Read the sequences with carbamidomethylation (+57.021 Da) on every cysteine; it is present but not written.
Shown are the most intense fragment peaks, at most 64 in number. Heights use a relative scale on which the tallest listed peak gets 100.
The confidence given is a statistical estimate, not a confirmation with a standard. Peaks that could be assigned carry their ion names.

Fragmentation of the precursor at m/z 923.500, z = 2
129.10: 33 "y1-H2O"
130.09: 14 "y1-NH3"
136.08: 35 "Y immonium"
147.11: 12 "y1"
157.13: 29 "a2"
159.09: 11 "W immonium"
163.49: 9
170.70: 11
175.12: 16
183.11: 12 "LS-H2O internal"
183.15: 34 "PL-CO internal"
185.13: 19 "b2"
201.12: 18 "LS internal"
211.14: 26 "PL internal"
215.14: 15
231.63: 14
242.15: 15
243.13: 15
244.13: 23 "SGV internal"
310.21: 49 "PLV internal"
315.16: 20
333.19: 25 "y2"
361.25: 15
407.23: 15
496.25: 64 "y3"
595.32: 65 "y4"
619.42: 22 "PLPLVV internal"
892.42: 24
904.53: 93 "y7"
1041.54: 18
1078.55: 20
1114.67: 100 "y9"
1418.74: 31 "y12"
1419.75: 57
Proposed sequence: ALSGVGSCPLPLVVYWK
Reliability: secure
Modifications: only the fixed ones | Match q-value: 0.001 | From protein: FCHO (MEDL_32047, A0A8S3SC50) | Observed mass: 1844.985 Da

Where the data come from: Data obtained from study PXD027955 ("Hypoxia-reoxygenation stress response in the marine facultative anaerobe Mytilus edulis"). Organism(s): Mytilus edulis. Conditions of this sample: material: digestive gland mitochondria; extract: phosphoprotein enrichment; treatment: hypoxia-reoxygenation (10 min anoxia, 15 min reoxygenation). Peptides were generated by digestion with trypsin. What were the spectra measured on? Q Exactive.